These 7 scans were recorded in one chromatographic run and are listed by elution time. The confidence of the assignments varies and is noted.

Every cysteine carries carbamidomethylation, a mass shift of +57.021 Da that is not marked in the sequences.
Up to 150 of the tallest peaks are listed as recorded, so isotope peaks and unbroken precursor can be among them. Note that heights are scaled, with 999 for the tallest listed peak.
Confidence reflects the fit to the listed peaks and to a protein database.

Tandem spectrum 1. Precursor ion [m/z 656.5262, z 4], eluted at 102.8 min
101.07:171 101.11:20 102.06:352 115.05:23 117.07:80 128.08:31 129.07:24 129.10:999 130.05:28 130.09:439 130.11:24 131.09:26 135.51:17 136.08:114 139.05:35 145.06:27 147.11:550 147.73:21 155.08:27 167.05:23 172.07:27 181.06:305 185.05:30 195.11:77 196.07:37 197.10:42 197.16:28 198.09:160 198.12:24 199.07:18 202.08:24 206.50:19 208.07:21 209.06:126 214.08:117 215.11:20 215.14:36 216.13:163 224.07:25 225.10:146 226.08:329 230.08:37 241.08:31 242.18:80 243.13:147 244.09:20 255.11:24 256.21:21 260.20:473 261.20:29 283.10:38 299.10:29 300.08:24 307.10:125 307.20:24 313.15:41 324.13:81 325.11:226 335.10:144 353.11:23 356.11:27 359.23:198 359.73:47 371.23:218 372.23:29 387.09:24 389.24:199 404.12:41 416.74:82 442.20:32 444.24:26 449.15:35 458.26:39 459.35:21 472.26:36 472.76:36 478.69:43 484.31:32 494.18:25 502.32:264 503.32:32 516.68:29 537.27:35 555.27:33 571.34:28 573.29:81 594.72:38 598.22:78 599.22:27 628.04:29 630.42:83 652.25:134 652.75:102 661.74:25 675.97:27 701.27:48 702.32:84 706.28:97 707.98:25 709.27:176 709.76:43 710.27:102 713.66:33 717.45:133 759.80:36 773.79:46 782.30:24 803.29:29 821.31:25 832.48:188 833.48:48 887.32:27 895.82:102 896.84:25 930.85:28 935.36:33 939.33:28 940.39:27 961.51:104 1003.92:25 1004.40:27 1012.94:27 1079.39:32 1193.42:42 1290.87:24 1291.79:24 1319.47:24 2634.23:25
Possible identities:
#1 QNGS(ph)NDSDRYSDNEEDSKIELK | weak
#2 QNGSNDS(ph)DRYSDNEEDSKIELK | very weak
#3 QNGSNDSDRYS(ph)DNEEDSKIELK | very weak
Same sequence; the site is what is uncertain.
Protein's organism: Homo sapiens; Observed mass: 2622.076 Da
Fragment matches, taking the likeliest candidate: {"147.11": "y1 +K", "260.20": "y2 +L", "389.24": "y3 +E", "502.32": "y4 +I", "630.42": "y5 +K", "717.45": "y6 +S", "359.23": "y6²⁺", "832.48": "y7 +D", "416.74": "y7²⁺", "961.51": "y8 +E", "129.10": "y1-H2O", "130.09": "y1-NH3", "242.18": "y2-H2O", "371.23": "y3-H2O", "484.31": "y4-H2O", "307.20": "y5-NH3²⁺", "472.26": "y8-H2O²⁺", "537.27": "y9-NH3²⁺", "225.10": "b2-H2O", "226.08": "b2-NH3", "283.10": "b3-NH3", "598.22": "b6-H3PO4", "478.69": "b9-H3PO4²⁺", "101.07": "a1", "215.11": "a2", "172.07": "internal NG", "198.12": "internal SK-H2O", "202.08": "internal ND-CO", "215.14": "internal IE-CO", "216.13": "internal SK", "230.08": "internal ND", "243.13": "internal IE", "244.09": "internal NE", "444.24": "internal DSKI", "458.26": "internal SKIE", "101.11": "immonium K", "102.06": "immonium E", "136.08": "immonium Y", "130.11": "y1-H2O isotope", "131.09": "y1-NH3 isotope", "261.20": "y2 isotope", "359.73": "y6²⁺ isotope", "372.23": "y3-H2O isotope", "472.76": "y8-H2O²⁺ isotope", "599.22": "b6-H3PO4 isotope", "833.48": "y7 isotope"}

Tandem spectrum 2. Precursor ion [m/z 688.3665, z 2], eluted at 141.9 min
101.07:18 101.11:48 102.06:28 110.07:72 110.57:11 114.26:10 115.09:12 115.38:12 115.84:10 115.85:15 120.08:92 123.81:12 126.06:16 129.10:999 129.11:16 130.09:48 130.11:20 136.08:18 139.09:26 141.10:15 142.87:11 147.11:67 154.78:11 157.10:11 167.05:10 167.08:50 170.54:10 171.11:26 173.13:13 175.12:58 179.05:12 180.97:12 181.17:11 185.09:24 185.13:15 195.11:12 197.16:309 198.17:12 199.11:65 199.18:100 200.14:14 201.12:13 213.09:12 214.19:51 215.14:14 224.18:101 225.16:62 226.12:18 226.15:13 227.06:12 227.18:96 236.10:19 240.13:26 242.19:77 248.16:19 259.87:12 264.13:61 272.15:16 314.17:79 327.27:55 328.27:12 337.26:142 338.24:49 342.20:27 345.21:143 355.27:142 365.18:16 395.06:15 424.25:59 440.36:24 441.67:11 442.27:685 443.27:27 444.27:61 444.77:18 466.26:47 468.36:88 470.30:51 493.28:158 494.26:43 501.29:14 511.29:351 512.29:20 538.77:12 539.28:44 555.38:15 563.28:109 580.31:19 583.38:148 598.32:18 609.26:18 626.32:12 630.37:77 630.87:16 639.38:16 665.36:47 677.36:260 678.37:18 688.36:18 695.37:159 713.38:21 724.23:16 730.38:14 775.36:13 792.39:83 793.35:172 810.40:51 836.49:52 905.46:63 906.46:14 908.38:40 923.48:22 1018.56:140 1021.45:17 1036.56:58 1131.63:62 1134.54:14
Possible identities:
#1 KLLLDPSS(ph)PPTK | strong
Modifications: phosphorylation on S8; Cleavages seen: 9 of 11; Protein's organism: Homo sapiens; Observed mass: 1374.718 Da
Fragment matches: {"147.11": "y1 +K", "248.16": "y2 +T", "345.21": "y3 +P", "442.27": "y4 +P", "609.26": "y5 +S(ph)", "793.35": "y7 +PS", "1021.45": "y9 +LD", "1134.54": "y10 +L", "242.19": "b2 +KL", "355.27": "b3 +L", "468.36": "b4 +L", "583.38": "b5 +D", "129.10": "y1-H2O", "130.09": "y1-NH3", "424.25": "y4-H2O", "511.29": "y5-H3PO4", "598.32": "y6-H3PO4", "695.37": "y7-H3PO4", "810.40": "y8-H3PO4", "923.48": "y9-H3PO4", "224.18": "b2-H2O", "225.16": "b2-NH3", "337.26": "b3-H2O", "338.24": "b3-NH3", "836.49": "b8-H3PO4", "1131.63": "b11-H3PO4", "101.11": "a1", "214.19": "a2", "327.27": "a3", "440.36": "a4", "555.38": "a5", "639.38": "prec-H3PO4²⁺", "688.36": "prec²⁺", "157.10": "internal PS-CO", "167.08": "internal PS-H2O", "171.11": "internal PT-CO", "185.09": "internal PS", "195.11": "internal PP", "199.11": "internal PT", "199.18": "internal LL-CO", "213.09": "internal DP", "227.18": "internal LL", "342.20": "internal LLD", "130.11": "y1-H2O isotope", "328.27": "a3 isotope", "443.27": "y4 isotope", "512.29": "y5-H3PO4 isotope"}

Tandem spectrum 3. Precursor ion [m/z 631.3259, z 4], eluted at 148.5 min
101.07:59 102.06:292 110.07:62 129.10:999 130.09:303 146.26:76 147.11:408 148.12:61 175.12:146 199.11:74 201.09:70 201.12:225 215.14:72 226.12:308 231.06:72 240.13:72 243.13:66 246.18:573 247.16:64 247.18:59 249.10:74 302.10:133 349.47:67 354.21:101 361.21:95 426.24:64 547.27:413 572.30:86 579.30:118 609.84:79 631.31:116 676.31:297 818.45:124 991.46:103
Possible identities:
#1 LSNKELKPQKS(ph)VVSDLEADDVK | moderate
#2 LSNKELKPQKSVVS(ph)DLEADDVK | very weak
Same sequence; the site is what is uncertain.
Protein's organism: Homo sapiens; Observed mass: 2521.274 Da
Fragment matches, taking the likeliest candidate: {"147.11": "y1 +K", "246.18": "y2 +V", "361.21": "y3 +D", "547.27": "y5 +AD", "676.31": "y6 +E", "991.46": "y9 +SDL", "201.12": "b2 +LS", "572.30": "b5 +NKE", "129.10": "y1-H2O", "130.09": "y1-NH3", "426.24": "b4-NH3", "818.45": "b15-H3PO4²⁺", "201.09": "internal EA", "215.14": "internal EL-CO", "226.12": "internal PQ", "231.06": "internal DD", "243.13": "internal EL", "302.10": "internal ADD", "354.21": "internal KPQ", "102.06": "immonium E", "247.18": "y2 isotope"}

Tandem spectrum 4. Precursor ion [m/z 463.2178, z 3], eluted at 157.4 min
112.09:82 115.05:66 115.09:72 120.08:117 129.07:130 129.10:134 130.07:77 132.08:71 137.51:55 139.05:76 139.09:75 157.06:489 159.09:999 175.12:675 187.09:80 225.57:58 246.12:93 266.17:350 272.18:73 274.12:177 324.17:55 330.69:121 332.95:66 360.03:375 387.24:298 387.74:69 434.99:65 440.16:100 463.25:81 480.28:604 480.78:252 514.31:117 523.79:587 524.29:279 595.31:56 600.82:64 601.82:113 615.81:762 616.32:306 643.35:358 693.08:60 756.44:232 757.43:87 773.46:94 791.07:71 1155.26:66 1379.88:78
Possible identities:
#1 SS(ph)SSWIESLRR | weak
#2 S(ph)SSSWIESLRR | weak
#3 SSS(ph)SWIESLRR | very weak
Same sequence; the site is what is uncertain.
Protein's organism: Homo sapiens; Observed mass: 1386.632 Da
Fragment matches, taking the likeliest candidate: {"175.12": "y1 +R", "266.17": "y4²⁺ +SLR", "330.69": "y5²⁺ +E", "773.46": "y6 +I", "387.24": "y6²⁺", "480.28": "y7²⁺ +W", "523.79": "y8²⁺ +S", "514.31": "y4-NH3", "643.35": "y5-NH3", "756.44": "y6-NH3", "601.82": "y10-H3PO4²⁺", "157.06": "b2-H3PO4", "246.12": "internal SW-CO", "274.12": "internal SW", "112.09": "immonium R-NH3", "159.09": "immonium W", "387.74": "y6²⁺ isotope", "480.78": "y7²⁺ isotope", "524.29": "y8²⁺ isotope", "757.43": "y6-NH3 isotope"}

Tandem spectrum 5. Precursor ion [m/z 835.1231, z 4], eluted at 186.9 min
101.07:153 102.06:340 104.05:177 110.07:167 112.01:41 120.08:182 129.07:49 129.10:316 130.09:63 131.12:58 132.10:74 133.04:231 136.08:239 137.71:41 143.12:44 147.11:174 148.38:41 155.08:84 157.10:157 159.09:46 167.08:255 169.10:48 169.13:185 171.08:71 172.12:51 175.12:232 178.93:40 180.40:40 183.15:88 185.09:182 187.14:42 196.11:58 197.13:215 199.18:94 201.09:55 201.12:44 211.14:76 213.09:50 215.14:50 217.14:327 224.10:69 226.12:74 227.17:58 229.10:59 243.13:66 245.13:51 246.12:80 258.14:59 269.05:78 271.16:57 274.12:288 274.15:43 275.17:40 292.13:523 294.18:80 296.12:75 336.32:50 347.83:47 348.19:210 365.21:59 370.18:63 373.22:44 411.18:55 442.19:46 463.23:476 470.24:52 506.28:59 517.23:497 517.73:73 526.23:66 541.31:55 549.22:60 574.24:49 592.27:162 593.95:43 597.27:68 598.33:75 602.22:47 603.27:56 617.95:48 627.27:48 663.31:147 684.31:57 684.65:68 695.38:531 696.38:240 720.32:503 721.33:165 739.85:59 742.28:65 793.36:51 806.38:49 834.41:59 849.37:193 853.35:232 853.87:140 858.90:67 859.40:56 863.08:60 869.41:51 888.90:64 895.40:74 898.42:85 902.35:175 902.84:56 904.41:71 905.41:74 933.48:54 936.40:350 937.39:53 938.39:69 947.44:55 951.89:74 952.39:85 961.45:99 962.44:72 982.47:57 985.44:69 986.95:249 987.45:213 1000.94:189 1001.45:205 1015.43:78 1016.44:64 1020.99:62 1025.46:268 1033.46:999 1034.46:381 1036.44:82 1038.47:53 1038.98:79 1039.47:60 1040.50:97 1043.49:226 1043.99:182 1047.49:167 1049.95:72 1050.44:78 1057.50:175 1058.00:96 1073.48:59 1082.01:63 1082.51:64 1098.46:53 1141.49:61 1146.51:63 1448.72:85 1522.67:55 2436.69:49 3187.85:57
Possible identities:
#1 TS(ph)PCSMISAHSPRPLSCLELPSEGAEGSGSR | moderate
#2 T(ph)SPCSMISAHSPRPLSCLELPSEGAEGSGSR | very weak
Same sequence; the site is what is uncertain.
Observed mass: 3336.463 Da
Fragment matches, taking the likeliest candidate: {"175.12": "y1 +R", "463.23": "y5", "592.27": "y6 +E", "663.31": "y7 +A", "720.32": "y8 +G", "849.37": "y9 +E", "936.40": "y10 +S", "1033.46": "y11 +P", "517.23": "y11²⁺", "269.05": "b2 +TS(ph)", "895.40": "b16²⁺", "597.27": "b16³⁺", "1015.43": "y11-H2O", "171.08": "b2-H3PO4", "1141.49": "b11-H3PO4", "1047.49": "b19-H3PO4²⁺", "442.19": "internal PSEGA", "102.06": "immonium E", "104.05": "immonium M", "110.07": "immonium H", "133.04": "immonium C(cam)", "721.33": "y8 isotope", "1016.44": "y11-H2O isotope", "1034.46": "y11 isotope"}

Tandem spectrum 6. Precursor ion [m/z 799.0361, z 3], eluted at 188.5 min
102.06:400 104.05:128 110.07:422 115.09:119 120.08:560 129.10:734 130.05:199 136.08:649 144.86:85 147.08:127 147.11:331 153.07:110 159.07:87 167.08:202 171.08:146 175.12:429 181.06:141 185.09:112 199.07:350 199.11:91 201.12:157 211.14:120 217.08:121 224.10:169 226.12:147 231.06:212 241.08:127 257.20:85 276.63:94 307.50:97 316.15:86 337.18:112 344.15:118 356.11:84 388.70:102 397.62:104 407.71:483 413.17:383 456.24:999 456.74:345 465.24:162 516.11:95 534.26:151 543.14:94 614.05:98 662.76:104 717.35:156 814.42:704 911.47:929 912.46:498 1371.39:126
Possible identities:
#1 DDLSLYGAS(ph)PGLGGTPPSQNNVR | very weak
#2 DDLS(ph)LYGASPGLGGTPPSQNNVR | very weak
#3 DDLSLYGASPGLGGT(ph)PPSQNNVR | very weak
Same sequence; the site is what is uncertain.
Observed mass: 2394.086 Da
Fragment matches, taking the likeliest candidate: {"175.12": "y1 +R", "814.42": "y7", "407.71": "y7²⁺", "911.47": "y8 +P", "456.24": "y8²⁺", "231.06": "b2 +DD", "344.15": "b3 +L", "413.17": "b4-H2O", "316.15": "a3", "159.07": "internal GT", "167.08": "internal PS-H2O", "185.09": "internal PS", "199.11": "internal TP", "201.12": "internal LS", "136.08": "immonium Y", "456.74": "y8²⁺ isotope", "912.46": "y8 isotope"}

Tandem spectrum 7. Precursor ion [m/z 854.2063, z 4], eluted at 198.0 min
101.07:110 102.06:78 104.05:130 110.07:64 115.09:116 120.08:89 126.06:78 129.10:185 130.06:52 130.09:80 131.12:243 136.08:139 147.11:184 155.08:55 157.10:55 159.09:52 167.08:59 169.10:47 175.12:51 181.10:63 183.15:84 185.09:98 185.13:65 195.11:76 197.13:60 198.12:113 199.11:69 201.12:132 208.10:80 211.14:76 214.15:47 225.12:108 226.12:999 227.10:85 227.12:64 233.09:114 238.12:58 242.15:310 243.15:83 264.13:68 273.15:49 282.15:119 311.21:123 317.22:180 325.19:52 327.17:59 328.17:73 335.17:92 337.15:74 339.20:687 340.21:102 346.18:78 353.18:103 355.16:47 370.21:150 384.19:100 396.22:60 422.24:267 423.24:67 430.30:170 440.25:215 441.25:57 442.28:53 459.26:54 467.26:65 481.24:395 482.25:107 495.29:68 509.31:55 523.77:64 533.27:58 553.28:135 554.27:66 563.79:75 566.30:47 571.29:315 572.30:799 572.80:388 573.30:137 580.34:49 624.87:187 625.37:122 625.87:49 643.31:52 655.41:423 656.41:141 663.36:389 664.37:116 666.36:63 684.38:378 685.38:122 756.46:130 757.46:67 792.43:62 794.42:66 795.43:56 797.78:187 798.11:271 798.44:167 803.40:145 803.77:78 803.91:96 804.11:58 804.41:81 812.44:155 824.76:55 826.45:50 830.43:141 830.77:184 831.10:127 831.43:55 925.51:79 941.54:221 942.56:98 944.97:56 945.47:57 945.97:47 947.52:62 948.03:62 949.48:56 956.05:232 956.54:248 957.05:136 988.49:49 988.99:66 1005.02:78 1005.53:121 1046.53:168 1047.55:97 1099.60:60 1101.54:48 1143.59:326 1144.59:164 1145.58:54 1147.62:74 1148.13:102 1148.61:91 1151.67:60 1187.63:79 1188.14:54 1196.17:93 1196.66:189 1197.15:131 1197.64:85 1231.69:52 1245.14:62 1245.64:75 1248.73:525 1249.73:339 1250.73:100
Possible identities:
#1 LQPQITMIPPSAQPPRTQT(ph)PPLGQTPQLGLK | moderate
#2 LQPQITMIPPSAQPPRT(ph)QTPPLGQTPQLGLK | very weak
Same sequence; the site is what is uncertain.
Protein's organism: Homo sapiens; Observed mass: 3412.796 Da
Fragment matches, taking the likeliest candidate: {"147.11": "y1 +K", "317.22": "y3 +GL", "430.30": "y4 +L", "655.41": "y6 +PQ", "756.46": "y7 +T", "941.54": "y9 +GQ", "1151.67": "y11 +PL", "1248.73": "y12 +P", "624.87": "y12²⁺", "1005.02": "y18²⁺", "830.43": "y23³⁺", "242.15": "b2 +LQ", "339.20": "b3 +P", "467.26": "b4 +Q", "812.44": "b7 +ITM", "925.51": "b8 +I", "129.10": "y1-H2O", "130.09": "y1-NH3", "1231.69": "y12-NH3", "956.05": "y18-H3PO4²⁺", "1196.17": "y23-H3PO4²⁺", "225.12": "b2-NH3", "664.37": "b6-NH3", "794.42": "b7-H2O", "214.15": "a2", "311.21": "a3", "264.13": "internal PPS-H2O", "282.15": "internal PPS", "327.17": "internal QTP", "328.17": "internal ITM-H2O", "346.18": "internal ITM", "353.18": "internal PPSA", "384.19": "internal PSAQ", "396.22": "internal PLGQ", "440.25": "internal PQIT", "459.26": "internal ITMI", "481.24": "internal PPSAQ", "509.31": "internal PQLGL", "571.29": "internal PQITM", "684.38": "internal PQITMI", "101.07": "immonium Q", "104.05": "immonium M", "340.21": "b3 isotope", "441.25": "internal PQIT isotope", "482.25": "internal PPSAQ isotope", "625.37": "y12²⁺ isotope", "625.87": "y12²⁺ 2nd isotope", "656.41": "y6 isotope", "685.38": "internal PQITMI isotope", "757.46": "y7 isotope", "795.43": "b7-H2O isotope", "830.77": "y23³⁺ isotope", "831.10": "y23³⁺ 2nd isotope", "831.43": "y23³⁺ 3rd isotope", "956.54": "y18-H3PO4²⁺ isotope", "957.05": "y18-H3PO4²⁺ 2nd isotope", "1005.53": "y18²⁺ isotope", "1196.66": "y23-H3PO4²⁺ isotope", "1249.73": "y12 isotope", "1250.73": "y12 2nd isotope"}

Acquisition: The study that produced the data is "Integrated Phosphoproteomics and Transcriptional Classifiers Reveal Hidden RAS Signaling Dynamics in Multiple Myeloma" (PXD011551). This sample is of Homo sapiens origin. The sample: health: multiple myeloma; strain: MM.1S; extract: phosphopeptide enrichment (Fe3+-IMAC). The proteins were cleaved with trypsin. The instrument was Q Exactive Plus, and the fragmentation method was HCD.